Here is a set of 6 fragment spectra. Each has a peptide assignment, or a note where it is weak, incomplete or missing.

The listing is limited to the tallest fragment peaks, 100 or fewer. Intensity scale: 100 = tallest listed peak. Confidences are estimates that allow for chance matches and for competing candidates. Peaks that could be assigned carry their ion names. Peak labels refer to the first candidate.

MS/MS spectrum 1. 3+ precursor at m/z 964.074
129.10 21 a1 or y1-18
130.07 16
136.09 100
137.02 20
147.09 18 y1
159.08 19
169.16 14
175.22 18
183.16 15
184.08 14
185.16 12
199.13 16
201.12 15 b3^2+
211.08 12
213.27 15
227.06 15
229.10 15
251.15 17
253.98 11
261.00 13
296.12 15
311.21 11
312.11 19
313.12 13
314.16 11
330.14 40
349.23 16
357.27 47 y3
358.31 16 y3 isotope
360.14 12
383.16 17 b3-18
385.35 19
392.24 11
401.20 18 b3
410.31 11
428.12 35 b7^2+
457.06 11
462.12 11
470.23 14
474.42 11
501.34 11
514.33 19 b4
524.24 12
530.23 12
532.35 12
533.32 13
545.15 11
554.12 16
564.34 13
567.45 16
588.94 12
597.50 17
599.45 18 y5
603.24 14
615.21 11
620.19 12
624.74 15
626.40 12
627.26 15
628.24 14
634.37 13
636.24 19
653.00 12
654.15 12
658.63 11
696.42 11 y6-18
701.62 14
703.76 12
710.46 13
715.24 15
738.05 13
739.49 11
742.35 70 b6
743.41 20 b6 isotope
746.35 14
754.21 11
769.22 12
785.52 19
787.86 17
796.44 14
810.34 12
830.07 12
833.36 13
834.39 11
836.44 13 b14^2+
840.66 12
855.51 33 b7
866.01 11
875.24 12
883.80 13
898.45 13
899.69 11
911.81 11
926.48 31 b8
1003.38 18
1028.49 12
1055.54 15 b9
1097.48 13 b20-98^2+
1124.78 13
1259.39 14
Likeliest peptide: REDLLDLAES(ph)PNAS(ph)DTECGDEIPLK (prob. 55%); or REDLLDLAES(ph)PNASDT(ph)ECGDEIPLK (prob. 40%); or REDLLDLAESPNAS(ph)DT(ph)ECGDEIPLK (prob. 5%)
Protein: GRAM domain-containing protein 4 (Gramd4, Q8CB44)

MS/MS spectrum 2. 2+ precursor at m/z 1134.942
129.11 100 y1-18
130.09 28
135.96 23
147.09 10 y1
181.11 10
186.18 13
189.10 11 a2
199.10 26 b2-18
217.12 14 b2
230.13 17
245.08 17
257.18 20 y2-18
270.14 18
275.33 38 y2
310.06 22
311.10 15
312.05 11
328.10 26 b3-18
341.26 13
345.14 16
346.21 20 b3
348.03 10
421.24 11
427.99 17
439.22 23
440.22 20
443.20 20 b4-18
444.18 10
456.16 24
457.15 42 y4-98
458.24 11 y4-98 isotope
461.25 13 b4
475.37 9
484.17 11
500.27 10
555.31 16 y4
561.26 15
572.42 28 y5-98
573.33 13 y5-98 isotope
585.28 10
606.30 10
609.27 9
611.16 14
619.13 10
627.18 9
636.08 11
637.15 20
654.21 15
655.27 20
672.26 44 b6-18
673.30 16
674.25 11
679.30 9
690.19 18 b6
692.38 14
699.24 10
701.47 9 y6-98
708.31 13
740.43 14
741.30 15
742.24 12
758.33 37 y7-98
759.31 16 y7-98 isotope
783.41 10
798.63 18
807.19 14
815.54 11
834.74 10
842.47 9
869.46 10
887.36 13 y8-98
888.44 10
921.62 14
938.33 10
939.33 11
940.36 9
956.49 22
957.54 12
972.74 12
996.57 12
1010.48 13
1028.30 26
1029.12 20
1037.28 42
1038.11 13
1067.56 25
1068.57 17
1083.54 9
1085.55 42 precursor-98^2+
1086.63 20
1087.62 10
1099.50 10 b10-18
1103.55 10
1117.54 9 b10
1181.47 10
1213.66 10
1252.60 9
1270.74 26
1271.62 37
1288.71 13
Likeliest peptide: ESEDNDLGKES(ph)EGEDS(ph)LKK (prob. 99%)
Bond coverage: 8 of 18
Protein: 17S U2 SnRNP complex component HTATSF1 (Htatsf1, Q8BGC0)

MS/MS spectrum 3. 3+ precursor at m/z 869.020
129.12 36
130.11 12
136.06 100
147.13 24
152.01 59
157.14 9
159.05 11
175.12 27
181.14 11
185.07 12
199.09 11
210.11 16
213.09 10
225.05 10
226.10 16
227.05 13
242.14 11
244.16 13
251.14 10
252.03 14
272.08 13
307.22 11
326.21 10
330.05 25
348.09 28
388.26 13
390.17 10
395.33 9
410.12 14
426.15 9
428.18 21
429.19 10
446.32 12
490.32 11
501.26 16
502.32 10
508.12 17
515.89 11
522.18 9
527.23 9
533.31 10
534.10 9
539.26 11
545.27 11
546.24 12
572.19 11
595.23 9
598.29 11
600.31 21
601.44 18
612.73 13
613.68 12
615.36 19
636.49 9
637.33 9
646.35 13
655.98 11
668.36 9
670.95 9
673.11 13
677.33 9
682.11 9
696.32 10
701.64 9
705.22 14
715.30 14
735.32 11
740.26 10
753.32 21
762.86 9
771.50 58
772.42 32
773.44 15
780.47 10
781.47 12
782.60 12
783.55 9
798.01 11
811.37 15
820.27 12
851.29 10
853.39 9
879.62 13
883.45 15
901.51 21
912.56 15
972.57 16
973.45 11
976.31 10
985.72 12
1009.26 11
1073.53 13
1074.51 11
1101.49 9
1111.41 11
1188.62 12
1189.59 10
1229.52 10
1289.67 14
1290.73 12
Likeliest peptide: no confident match

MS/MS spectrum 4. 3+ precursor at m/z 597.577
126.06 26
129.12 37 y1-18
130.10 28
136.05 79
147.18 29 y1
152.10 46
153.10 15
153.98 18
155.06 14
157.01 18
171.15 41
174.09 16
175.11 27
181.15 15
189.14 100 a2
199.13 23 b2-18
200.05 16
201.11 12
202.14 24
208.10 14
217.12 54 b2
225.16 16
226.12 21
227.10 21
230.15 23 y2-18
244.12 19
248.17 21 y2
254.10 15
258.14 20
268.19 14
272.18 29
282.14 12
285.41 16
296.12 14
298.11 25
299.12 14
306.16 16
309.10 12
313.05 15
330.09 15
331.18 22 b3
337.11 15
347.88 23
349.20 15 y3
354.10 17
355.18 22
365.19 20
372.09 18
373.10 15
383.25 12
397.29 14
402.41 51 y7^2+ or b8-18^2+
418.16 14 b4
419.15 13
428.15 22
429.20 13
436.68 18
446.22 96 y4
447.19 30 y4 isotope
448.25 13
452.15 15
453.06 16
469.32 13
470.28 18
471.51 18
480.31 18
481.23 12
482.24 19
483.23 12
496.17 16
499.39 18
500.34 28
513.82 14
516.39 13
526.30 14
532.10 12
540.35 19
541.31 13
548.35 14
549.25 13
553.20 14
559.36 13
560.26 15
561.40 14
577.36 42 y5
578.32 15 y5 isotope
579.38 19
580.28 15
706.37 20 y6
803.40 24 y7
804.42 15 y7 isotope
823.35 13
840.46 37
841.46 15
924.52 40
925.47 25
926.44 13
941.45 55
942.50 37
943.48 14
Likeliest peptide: SENSSTQSS(ph)PEMPTTK (prob. 80%); or SENSSTQS(ph)SPEMPTTK (prob. 10%)
Protein: Rap1 GTPase-activating protein 1 (Rap1gap, A2ALS5)

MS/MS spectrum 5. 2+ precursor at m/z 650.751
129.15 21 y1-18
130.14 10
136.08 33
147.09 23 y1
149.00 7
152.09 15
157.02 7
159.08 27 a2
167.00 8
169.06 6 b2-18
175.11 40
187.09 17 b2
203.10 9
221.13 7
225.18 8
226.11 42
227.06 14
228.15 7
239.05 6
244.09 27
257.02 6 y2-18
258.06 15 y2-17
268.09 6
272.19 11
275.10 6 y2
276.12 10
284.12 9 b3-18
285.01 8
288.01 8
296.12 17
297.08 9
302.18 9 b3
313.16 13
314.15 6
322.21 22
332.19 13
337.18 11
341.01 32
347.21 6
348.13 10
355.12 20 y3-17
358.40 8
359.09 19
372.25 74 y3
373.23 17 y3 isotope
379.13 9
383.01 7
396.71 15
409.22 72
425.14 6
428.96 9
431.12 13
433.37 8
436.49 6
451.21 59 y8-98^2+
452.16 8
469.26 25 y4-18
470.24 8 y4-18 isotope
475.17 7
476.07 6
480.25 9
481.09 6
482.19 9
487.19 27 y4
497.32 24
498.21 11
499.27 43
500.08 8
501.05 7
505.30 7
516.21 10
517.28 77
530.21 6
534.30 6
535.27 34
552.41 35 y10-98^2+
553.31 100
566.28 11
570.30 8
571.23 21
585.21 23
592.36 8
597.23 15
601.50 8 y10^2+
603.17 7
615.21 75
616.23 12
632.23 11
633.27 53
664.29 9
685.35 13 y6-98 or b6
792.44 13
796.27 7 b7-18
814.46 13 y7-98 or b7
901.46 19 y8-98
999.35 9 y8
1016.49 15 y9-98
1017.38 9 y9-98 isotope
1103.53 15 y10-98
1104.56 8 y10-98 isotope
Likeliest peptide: VSDSES(ph)EDPQK (prob. 75%); or VSDS(ph)ESEDPQK (prob. 25%)
Protein: Protein IWS1 homolog (Iws1, Q8C1D8)

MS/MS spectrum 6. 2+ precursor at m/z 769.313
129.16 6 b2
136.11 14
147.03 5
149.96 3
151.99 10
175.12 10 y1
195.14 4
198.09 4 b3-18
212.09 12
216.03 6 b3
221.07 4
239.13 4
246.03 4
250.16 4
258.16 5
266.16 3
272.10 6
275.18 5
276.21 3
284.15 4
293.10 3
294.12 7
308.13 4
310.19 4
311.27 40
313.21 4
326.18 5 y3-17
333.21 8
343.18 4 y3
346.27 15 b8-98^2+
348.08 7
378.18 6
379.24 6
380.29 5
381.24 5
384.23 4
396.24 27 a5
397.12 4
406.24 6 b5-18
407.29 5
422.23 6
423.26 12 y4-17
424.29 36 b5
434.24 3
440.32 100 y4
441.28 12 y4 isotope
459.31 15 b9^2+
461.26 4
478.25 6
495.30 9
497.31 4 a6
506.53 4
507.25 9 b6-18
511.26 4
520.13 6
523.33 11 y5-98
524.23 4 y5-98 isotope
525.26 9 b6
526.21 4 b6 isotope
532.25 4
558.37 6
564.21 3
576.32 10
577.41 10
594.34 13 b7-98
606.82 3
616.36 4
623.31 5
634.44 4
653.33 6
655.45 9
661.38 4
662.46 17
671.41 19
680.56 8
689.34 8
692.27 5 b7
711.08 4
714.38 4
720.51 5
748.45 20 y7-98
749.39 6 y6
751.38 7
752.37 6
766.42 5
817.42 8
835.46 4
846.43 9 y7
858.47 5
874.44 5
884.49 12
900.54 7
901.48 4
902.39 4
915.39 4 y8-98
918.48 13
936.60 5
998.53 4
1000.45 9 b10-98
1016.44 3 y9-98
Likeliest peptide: GASAHTS(ph)PQT(ph)PPAR (prob. 55%); or GASAHT(ph)SPQT(ph)PPAR (prob. 40%)
Protein: GTPase-activating Rap/Ran-GAP domain-like protein 3 (Garnl3, Q3V0G7)

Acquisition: Organism of origin: Mus musculus. Tandem mass spectra were obtained on Orbitrap Fusion Lumos. Fragment masses are of low resolution, good to about 0.5 m/z.